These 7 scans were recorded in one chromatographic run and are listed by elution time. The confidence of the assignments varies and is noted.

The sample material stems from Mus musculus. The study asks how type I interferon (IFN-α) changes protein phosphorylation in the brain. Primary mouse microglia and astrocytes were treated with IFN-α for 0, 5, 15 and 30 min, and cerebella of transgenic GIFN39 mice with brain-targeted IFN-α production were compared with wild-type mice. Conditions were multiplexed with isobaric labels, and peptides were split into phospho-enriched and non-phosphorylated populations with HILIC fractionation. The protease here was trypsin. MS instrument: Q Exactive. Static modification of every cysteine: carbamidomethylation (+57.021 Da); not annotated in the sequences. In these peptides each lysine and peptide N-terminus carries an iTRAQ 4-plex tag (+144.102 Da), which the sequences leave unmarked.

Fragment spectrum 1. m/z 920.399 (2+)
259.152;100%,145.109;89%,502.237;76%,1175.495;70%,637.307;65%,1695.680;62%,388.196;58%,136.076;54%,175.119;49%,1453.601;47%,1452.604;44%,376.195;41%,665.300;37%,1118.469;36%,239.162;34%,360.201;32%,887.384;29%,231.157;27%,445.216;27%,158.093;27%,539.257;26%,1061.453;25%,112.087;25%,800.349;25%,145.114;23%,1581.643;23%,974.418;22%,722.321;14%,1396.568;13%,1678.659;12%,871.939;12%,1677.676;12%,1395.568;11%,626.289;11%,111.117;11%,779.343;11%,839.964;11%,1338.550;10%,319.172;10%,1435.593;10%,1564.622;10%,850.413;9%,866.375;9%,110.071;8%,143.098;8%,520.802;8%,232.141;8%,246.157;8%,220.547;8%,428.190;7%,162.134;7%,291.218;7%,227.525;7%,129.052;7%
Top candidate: NQ(deam)GGYGGSSSSSSYGSGR
Confidence: 0.99
Molecular formula: C70[13C]3H110N23[15N]O32
Marked peaks:
* 112.09 = R-17 immonium
* 136.08 = Y immonium
* 145.11 = whole tag
* 158.09 = y1-17
* 175.12 = y1
* 231.16 = a1
* 232.14 = y2
* 259.15 = b1
* 319.17 = y3
* 360.20 = a2
* 376.20 = y4
* 388.20 = b2
* 428.19 = b3-17
* 445.22 = b3
* 502.24 = b4
* 539.26 = y5
* 626.29 = y6
* 637.31 = a5
* 665.30 = b5
* 722.32 = b6
* 779.34 = b7
* 800.35 = y8
* 866.38 = b8
* 887.38 = y9
* 974.42 = y10
* 1061.45 = y11
* 1118.47 = y12
* 1175.50 = y13
* 1338.55 = y14
* 1395.57 = y15
* 1396.57 = y15 M+1
* 1452.60 = y16
* 1453.60 = y16 M+1
* 1564.62 = y17-17
* 1581.64 = y17

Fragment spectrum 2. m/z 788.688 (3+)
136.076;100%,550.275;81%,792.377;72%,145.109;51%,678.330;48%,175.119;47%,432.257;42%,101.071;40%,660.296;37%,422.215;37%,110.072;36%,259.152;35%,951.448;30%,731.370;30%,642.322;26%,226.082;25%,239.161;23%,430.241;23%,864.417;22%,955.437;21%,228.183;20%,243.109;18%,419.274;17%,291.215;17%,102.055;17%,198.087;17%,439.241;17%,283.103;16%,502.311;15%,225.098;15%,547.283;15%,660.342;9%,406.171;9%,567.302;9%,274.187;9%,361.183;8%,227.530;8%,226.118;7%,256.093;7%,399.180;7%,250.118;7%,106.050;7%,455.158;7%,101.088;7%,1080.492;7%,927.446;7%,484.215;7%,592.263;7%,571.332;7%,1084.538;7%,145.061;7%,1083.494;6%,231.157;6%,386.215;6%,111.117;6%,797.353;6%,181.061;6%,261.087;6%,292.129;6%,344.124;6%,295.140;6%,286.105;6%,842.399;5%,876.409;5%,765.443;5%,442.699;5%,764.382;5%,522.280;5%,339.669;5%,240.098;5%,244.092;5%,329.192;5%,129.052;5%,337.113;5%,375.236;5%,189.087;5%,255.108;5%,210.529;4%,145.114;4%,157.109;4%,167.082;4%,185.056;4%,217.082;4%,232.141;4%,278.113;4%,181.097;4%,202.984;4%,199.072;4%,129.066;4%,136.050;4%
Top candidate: NYQQNYQNSESGEKNEGS
Confidence: 0.99
Molecular formula: C91[13C]6H146N28[15N]2O39
From protein: Y-box-binding protein 1 (Ybx1, P62960)
Protein's organism: Mus musculus
Marked peaks:
* 101.07 = Q immonium
* 102.06 = E immonium
* 106.05 = y1
* 136.08 = Y immonium
* 145.06 = y2-18
* 145.11 = whole tag
* 231.16 = a1
* 259.15 = b1
* 406.17 = internal QNY
* 422.22 = b2
* 522.28 = a3
* 550.28 = b3
* 660.34 = y5-18
* 678.33 = b4
* 764.38 = a5
* 792.38 = b5
* 864.42 = y7
* 927.45 = a6
* 951.45 = y8
* 955.44 = b6
* 1080.49 = y9
* 1083.49 = b7

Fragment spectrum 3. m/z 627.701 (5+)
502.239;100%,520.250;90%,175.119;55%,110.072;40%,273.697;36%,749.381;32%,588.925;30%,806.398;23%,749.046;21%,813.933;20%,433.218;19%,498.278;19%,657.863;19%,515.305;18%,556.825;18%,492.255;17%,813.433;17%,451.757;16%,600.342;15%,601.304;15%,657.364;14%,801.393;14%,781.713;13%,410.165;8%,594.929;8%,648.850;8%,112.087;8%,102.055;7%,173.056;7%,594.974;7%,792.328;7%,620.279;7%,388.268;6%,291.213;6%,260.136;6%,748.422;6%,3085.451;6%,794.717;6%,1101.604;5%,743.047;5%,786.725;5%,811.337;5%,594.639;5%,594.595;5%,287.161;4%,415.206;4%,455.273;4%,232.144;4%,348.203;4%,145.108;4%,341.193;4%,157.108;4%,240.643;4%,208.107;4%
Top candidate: SGSGSVGN(deam)GS(ph)SRYSPSQNSPIHHIPSRR picked at isotope +1
Confidence: 0.45
Not ruled out: SGSGSVGNGSSRYS(ph)PSQNSPIHHIPSRR picked at isotope +2, probability 0.40
From protein: Bcl-2-associated transcription factor 1 (Bclaf1, Q8K019)
Protein's organism: Mus musculus
Marked peaks for the leading candidate:
* 110.07 = H immonium
* 112.09 = R-17 immonium
* 145.11 = whole tag
* 157.11 = y1-18
* 173.06 = internal GN(deam)
* 175.12 = y1
* 232.14 = b1
* 341.19 = internal PSR
* 348.20 = a3
* 415.21 = b4-18
* 433.22 = b4
* 451.76 = y7(2+)
* 492.26 = a5
* 498.28 = y4-17
* 502.24 = b5-18
* 515.31 = y4
* 520.25 = b5
* 556.83 = y9(2+)
* 600.34 = y10(2+)
* 601.30 = b6-18
* 648.85 = y11-17(2+)
* 657.36 = y11(2+)
* 657.86 = y11(2+) M+1
* 748.42 = y6-17
* 781.71 = y20(3+)
* 813.43 = y14(2+)
* 813.93 = y14(2+) M+1

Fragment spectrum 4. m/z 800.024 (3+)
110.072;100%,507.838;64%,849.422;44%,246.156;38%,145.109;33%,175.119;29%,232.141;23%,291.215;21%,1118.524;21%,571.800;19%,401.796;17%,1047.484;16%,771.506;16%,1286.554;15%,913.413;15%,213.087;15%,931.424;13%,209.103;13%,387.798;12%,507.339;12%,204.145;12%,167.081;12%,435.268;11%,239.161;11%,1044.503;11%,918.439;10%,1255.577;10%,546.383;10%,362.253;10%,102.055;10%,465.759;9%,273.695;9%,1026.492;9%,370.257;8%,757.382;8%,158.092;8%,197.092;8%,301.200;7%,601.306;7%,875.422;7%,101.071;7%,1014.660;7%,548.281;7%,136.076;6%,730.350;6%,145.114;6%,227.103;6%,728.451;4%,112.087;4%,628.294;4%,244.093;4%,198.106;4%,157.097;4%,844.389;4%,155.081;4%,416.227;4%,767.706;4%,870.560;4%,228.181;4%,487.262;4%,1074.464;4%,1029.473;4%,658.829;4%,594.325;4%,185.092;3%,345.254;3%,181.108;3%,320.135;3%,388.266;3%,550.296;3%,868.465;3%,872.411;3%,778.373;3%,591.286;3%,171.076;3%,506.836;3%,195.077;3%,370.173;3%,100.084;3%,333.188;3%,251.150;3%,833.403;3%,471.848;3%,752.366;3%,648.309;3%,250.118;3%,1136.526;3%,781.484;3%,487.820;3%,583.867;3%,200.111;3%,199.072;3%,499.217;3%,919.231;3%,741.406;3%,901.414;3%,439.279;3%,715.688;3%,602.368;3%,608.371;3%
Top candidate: SPSANENSLHAES(ph)PGFSQASR picked at isotope +1
Confidence: 0.99
Molecular formula: C93[13C]3H150N30[15N]O39P
From protein: F-BAR and double SH3 domains protein 2 (Fchsd2, Q3USJ8)
Protein's organism: Mus musculus
Marked peaks:
* 101.07 = Q immonium
* 102.06 = E immonium
* 110.07 = H immonium
* 112.09 = R-17 immonium
* 145.11 = whole tag
* 155.08 = internal PG
* 157.10 = internal PS-28
* 158.09 = y1-17
* 167.08 = internal PS-18
* 175.12 = y1
* 181.11 = internal HA-28
* 185.09 = internal PS
* 204.15 = a1
* 209.10 = internal HA
* 232.14 = b1
* 244.09 = internal NE
* 251.15 = internal LH
* 301.20 = a2
* 333.19 = y3
* 370.17 = internal PSAN
* 416.23 = b3
* 487.26 = b4
* 499.22 = internal PSANE
* 548.28 = y5
* 591.29 = b10(2+)
* 601.31 = b5
* 628.29 = y12-98(2+)
* 730.35 = b6
* 752.37 = y7
* 844.39 = b7
* 849.42 = y8
* 913.41 = b8-18
* 918.44 = y9-98
* 931.42 = b8
* 1026.49 = b9-18
* 1044.50 = b9
* 1047.48 = y10-98
* 1074.46 = y20-18(2+)
* 1118.52 = y11-98
* 1255.58 = y12-98

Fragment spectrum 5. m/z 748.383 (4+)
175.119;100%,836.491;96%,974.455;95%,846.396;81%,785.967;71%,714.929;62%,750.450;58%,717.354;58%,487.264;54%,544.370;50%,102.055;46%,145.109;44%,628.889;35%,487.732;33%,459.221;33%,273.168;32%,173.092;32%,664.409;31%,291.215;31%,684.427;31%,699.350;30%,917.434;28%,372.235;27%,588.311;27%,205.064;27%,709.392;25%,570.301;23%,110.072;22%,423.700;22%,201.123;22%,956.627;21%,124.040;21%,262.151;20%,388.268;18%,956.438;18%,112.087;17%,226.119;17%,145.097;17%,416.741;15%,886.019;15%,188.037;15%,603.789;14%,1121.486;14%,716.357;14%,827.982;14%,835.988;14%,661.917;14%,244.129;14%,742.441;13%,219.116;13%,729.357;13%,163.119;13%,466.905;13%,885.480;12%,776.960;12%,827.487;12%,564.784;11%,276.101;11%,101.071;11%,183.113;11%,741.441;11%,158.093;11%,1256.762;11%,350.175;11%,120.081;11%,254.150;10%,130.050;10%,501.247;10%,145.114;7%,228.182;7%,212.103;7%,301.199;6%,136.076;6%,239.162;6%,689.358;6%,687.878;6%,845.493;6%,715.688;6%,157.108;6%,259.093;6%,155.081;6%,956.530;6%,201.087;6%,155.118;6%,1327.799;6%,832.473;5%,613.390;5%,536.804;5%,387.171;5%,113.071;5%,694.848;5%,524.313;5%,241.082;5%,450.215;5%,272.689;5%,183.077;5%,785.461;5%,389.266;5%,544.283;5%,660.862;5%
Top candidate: QVDTEEAGM(ox)VTAATASNVKAS(ph)PKR picked at isotope +1
Confidence: 0.99
Molecular formula: C113[13C]9H210N34[15N]3O45PS
From protein: PC4 and SFRS1-interacting protein (Psip1, Q99JF8)
Protein's organism: Mus musculus
Marked peaks:
* 101.07 = Q immonium
* 102.06 = E immonium
* 112.09 = R-17 immonium
* 145.10 = internal TA-28
* 145.11 = whole tag
* 155.08 = internal TA-18
* 157.11 = y1-18
* 158.09 = y1-17
* 173.09 = internal TA
* 175.12 = y1
* 183.08 = internal EA-18
* 183.11 = internal VT-18
* 201.09 = internal EA
* 201.12 = internal VT
* 205.06 = internal GM(ox)
* 226.12 = internal TAA-18
* 241.08 = internal EE-18
* 244.13 = internal TAA
* 259.09 = internal EE
* 272.69 = y3(2+)
* 273.17 = b1
* 276.10 = internal AGM(ox)
* 372.24 = b2
* 487.26 = b3
* 544.37 = y3
* 570.30 = b4-18
* 588.31 = b4
* 613.39 = y4-98
* 628.89 = y9-98(2+)
* 664.41 = y10-98(2+)
* 684.43 = y5-98
* 689.36 = a5
* 699.35 = b5-18
* 714.93 = y11-98(2+)
* 717.35 = b5
* 750.45 = y12-98(2+)
* 785.97 = y13-98(2+)
* 836.49 = y14-98(2+)
* 846.40 = b6
* 885.48 = y14(2+)
* 886.02 = y15-98(2+)
* 917.43 = b7
* 956.44 = b8-18
* 956.63 = y6-98
* 974.46 = b8
* 1121.49 = b9
* 1256.76 = y9-98
* 1327.80 = y10-98

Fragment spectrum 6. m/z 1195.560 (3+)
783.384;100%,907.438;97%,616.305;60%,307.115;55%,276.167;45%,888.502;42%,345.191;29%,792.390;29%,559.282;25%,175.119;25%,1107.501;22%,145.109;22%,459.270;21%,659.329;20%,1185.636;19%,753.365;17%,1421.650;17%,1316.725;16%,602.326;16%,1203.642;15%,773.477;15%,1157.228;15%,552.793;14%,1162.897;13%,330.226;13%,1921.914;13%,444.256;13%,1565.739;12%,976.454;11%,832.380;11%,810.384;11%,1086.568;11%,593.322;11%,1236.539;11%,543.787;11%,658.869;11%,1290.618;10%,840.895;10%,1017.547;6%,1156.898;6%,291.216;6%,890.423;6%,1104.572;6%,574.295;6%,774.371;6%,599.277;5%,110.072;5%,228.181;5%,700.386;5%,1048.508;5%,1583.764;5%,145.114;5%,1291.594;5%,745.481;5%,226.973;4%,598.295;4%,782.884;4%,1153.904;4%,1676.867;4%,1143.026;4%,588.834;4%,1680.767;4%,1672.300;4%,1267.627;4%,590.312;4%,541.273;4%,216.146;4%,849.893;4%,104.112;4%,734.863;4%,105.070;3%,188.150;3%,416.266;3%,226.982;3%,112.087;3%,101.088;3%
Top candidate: AEVGKDESVITEEMNGKEMS(ph)PGHGPGETR picked at isotope +1
Confidence: 0.60
Not ruled out: AEVGKDESVIT(ph)EEMN(deam)GKEMSPGHGPGETR, probability 0.35
From protein: Band 4.1-like protein 2 (Epb41l2, O70318)
Protein's organism: Mus musculus
Marked peaks for the leading candidate:
* 110.07 = H immonium
* 112.09 = R-17 immonium
* 145.11 = whole tag
* 175.12 = y1
* 188.15 = a1
* 216.15 = b1
* 276.17 = y2
* 330.23 = internal GK
* 345.19 = b2
* 416.27 = a3
* 444.26 = b3
* 459.27 = internal GKE
* 541.27 = y5-18
* 543.79 = b8-18(2+)
* 552.79 = b8(2+)
* 559.28 = y5
* 574.30 = internal GKDE
* 590.31 = internal GKEM
* 593.32 = b9-18(2+)
* 598.30 = y6-18
* 599.28 = y6-17
* 602.33 = b9(2+)
* 616.31 = y6
* 658.87 = b10(2+)
* 700.39 = b11-18(2+)
* 745.48 = a5
* 753.37 = y7
* 773.48 = b5
* 783.38 = y14-98(2+)
* 810.38 = y8
* 832.38 = y14(2+)
* 888.50 = b6
* 907.44 = y9
* 976.45 = y10-98
* 1017.55 = b7
* 1086.57 = b8-18
* 1104.57 = b8
* 1107.50 = y11-98
* 1185.64 = b9-18
* 1203.64 = b9
* 1236.54 = y12-98
* 1316.73 = b10

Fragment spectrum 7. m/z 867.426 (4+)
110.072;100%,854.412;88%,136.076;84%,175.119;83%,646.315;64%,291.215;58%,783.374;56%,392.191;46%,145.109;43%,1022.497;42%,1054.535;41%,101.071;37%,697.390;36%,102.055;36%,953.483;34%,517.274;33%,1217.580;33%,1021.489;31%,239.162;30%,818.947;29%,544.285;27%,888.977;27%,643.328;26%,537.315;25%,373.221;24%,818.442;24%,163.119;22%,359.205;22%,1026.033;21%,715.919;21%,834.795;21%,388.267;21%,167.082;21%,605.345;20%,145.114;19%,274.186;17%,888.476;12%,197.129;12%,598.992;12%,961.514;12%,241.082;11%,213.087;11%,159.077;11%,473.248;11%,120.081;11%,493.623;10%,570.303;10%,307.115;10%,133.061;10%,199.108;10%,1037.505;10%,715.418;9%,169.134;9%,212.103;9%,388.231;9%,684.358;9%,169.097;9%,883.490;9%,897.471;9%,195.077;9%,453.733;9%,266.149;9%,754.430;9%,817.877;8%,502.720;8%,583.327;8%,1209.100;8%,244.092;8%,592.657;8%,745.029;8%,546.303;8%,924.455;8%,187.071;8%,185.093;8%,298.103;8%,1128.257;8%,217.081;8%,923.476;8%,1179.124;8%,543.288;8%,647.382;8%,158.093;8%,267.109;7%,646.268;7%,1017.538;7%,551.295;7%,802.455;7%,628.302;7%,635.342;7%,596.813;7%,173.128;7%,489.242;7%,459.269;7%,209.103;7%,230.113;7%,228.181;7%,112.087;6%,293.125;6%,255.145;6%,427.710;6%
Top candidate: VN(deam)GRRPLT(ph)TSPSLEGTQETYTVAHEENVR
Confidence: 0.90
Molecular formula: C140[13C]3H233N43[15N]O54P
From protein: MAPK regulated corepressor interacting protein 2 (Mcrip2, Q9CQB2)
Protein's organism: Mus musculus
Marked peaks:
* 101.07 = Q immonium
* 102.06 = E immonium
* 110.07 = H immonium
* 112.09 = R-17 immonium
* 136.08 = Y immonium
* 145.11 = whole tag
* 158.09 = y1-17
* 159.08 = internal GT
* 167.08 = internal SP-18
* 175.12 = y1
* 185.09 = internal SP
* 187.07 = internal EG
* 209.10 = internal AH
* 212.10 = internal TQ-18
* 230.11 = internal TQ
* 244.09 = internal EN
* 267.11 = internal HE
* 274.19 = y2
* 359.21 = b2
* 388.23 = y3
* 392.19 = y6(2+)
* 427.71 = y7(2+)
* 517.27 = y4
* 605.35 = b10-98(2+)
* 628.30 = y5-18
* 646.32 = y5
* 697.39 = b12-98(2+)
* 783.37 = y6
* 854.41 = y7
* 953.48 = y8
* 961.51 = b17-98(2+)
* 1026.03 = b18-98(2+)
* 1037.51 = y9-17
* 1054.54 = y9
* 1217.58 = y10